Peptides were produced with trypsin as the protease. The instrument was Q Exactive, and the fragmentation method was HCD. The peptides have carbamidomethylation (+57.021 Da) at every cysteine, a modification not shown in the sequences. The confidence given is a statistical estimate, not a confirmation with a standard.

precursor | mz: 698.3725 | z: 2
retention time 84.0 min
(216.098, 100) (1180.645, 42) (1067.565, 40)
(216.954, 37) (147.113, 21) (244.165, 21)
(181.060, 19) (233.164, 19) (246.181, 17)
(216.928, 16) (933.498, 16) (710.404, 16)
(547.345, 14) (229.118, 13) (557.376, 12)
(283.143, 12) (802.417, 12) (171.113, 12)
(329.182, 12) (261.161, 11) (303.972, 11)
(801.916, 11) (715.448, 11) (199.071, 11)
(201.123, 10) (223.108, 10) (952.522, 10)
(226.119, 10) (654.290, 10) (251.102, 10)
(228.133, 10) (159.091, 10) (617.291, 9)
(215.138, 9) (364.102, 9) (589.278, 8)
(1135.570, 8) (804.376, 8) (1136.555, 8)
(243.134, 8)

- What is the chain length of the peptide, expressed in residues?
  12 amino acid residues.

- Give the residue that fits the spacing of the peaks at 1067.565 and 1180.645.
  Taking the difference yields 113.080, in agreement with leucine or isoleucine (L/I), residue mass 113.084.

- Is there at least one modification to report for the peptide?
  None.

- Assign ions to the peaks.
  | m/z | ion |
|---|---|
| 199.071 | b2-NH3 |
| 201.123 | internal ID-CO |
| 215.138 | internal TI |
| 216.098 | b2 |
| 223.108 | internal YS-CO |
| 229.118 | internal ID |
| 243.134 | internal EL |
| 246.181 | y2 |
| 251.102 | internal YS |
| 329.182 | b3 |
| 547.345 | y5 |
| 710.404 | y6 |
| 952.522 | y8 |
| 1067.565 | y9 |
| 1180.645 | y10 |

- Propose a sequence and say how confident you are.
  SQIDELYSTIKV
Certainty: confident

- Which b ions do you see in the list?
  b2 and b3.

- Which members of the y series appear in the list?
  y2, y5, y6, y8, y9 and y10.